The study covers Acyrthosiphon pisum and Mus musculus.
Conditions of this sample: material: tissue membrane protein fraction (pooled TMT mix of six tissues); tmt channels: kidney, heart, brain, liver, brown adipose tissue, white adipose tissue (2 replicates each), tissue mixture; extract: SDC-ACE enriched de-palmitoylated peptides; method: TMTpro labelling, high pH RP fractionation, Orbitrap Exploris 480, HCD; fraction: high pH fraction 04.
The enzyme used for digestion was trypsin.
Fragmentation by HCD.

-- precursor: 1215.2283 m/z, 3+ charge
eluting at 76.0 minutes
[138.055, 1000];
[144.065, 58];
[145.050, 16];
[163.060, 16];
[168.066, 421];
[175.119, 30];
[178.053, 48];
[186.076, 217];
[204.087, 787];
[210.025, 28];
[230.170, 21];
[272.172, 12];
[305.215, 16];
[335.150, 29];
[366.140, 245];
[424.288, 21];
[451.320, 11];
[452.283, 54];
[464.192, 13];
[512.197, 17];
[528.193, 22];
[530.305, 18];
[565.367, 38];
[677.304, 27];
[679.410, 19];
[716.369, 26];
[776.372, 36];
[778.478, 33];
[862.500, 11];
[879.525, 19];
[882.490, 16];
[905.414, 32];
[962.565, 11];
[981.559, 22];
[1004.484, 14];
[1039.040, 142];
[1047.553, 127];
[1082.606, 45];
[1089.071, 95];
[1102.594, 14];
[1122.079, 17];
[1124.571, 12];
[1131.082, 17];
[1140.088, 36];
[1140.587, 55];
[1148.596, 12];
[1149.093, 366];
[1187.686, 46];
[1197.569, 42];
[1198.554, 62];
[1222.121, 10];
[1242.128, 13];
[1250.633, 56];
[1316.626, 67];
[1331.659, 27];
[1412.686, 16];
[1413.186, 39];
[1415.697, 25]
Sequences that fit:
* [TMTpro]-FLNVTPNVEVNVEC[Carbamidomethyl]R carrying about 1550 Da of N-glycan of unsettled composition [high]
Precursor neutral mass: 3642.663 Da
Peak annotations:
oxonium HexNAc fragment	138.055
oxonium HexNAc fragment	144.065
oxonium HexNAc-2H2O	168.066
y(1)	175.119
oxonium HexNAc-H2O	186.076
oxonium HexNAc	204.087
cleaved tag	305.215
y(2)	335.150
oxonium HexHexNAc	366.140
a(1)	424.288
b(1)	452.283
y(3)	464.192
oxonium HexHexNAcFuc	512.197
oxonium Hex2HexNAc	528.193
b(2)	565.367
y(5)	677.304
b(3)	679.410
y(6)	776.372
b(4)	778.478
b(5)-NH3	862.500
b(5)	879.525
y(7)	905.414
y(8)	1004.484
Y0(2+)	1047.553
Y1(2+)	1149.093
y(10)-H2O	1197.569
y(10)-NH3	1198.554
Y1+Fuc(2+)	1222.121
Y2(2+)	1250.633
y(11)	1316.626
Y3(2+)	1331.659
Y4(2+)	1412.686
Y4(2+) isotope	1413.186
y(12)	1415.697